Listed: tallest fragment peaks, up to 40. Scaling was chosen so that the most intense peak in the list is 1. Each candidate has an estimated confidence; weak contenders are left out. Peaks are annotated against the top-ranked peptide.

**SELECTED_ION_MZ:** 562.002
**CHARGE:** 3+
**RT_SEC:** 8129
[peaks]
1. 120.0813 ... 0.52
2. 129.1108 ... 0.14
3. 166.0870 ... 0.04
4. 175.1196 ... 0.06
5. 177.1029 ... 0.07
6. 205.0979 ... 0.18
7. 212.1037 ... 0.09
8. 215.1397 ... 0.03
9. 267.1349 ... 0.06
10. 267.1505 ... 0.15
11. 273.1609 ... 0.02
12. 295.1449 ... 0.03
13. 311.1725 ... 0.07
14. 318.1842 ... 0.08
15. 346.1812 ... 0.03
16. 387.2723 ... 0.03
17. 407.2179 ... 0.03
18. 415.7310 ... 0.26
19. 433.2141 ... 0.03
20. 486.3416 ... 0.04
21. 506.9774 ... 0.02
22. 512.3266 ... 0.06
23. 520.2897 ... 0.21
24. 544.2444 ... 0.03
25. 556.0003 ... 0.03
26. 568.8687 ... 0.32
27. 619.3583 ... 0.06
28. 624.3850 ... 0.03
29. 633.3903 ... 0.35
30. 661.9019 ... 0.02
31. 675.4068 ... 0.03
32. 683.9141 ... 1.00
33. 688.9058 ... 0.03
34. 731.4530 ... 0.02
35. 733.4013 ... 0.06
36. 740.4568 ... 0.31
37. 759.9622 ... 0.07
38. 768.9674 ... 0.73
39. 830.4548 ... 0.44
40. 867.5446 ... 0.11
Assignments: y_1 175.12, y_3 387.27, y_4 486.34, y_8 867.54, y_9²⁺ 512.33, y_10²⁺ 568.87, y_11²⁺ 633.39, y_12²⁺ 683.91, y_13²⁺ 740.46, y_14²⁺ 768.97, b_2 205.10, b_3 318.18, y_11-H2O²⁺ 624.39, y_12-NH3²⁺ 675.41, y_13-H2O²⁺ 731.45, y_14-H2O²⁺ 759.96, a_2 177.10, parent-H2O³⁺ 556.00, int LT 215.14, Imm-F 120.08
Matches:
* FGLTELRPGQVVLVR (prob. 0.99)
Formula: C77H130N22O20
Calculated monoisotopic mass: 1682.9832 Da
Cleavages seen: 10 of 14
Species: Rhizobium etli
Neutral mass: 1682.984 Da
Residues whose order the peaks leave open: P8-V11, L13-V14

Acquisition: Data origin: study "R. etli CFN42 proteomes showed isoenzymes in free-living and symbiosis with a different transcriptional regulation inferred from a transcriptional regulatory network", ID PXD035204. organism=Rhizobium etli CFN 42. The sample: strain: CFN42; material: free-living cells; setting: free-living culture; time: 6 h growth; medium: minimal medium with ammonium chloride and succinate. Enzyme used for proteolysis: trypsin. Note that the data were acquired on LTQ with HCD fragmentation.